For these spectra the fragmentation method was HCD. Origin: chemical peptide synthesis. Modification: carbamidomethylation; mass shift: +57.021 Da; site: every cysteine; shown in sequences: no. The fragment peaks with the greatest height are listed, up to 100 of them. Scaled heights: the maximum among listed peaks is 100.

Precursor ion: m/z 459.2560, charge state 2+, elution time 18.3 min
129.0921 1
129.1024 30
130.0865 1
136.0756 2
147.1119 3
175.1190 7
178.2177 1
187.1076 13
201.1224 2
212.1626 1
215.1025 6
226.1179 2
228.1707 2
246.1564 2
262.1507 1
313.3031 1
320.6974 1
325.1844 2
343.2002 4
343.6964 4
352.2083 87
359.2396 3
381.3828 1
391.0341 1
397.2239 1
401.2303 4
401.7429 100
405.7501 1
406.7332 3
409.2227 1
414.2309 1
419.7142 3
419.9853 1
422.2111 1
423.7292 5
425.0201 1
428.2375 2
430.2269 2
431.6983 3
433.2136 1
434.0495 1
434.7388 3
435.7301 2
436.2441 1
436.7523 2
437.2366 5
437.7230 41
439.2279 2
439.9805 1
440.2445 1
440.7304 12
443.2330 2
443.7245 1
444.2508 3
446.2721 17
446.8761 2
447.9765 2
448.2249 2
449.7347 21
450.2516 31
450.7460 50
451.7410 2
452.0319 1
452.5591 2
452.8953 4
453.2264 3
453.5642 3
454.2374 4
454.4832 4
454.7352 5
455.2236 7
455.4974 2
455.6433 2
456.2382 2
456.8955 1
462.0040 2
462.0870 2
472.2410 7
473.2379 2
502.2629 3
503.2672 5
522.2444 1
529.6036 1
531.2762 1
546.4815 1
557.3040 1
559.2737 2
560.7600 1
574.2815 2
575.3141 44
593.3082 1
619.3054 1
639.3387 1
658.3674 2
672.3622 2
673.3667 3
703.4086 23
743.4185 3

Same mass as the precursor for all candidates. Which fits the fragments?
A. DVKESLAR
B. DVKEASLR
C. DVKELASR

A; DVKESLAR. Count the b and y ions that match: 13 for A, 9 for B and 10 for C.

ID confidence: 99%
Annotated peaks:
175.1190: y1
187.1076: a2
201.1224: int(SL)
215.1025: b2
228.1707: int(VK)
246.1564: y2
325.1844: b3-H2O
343.2002: b3
343.6964: y6-NH3(2+)
352.2083: y6(2+)
359.2396: y3
401.7429: y7(2+)
446.2721: y4
450.2516: p-H2O(2+)
450.7460: p-NH3(2+)
472.2410: b4
531.2762: a5
557.3040: y5-H2O
559.2737: b5
575.3141: y5
672.3622: b6
703.4086: y6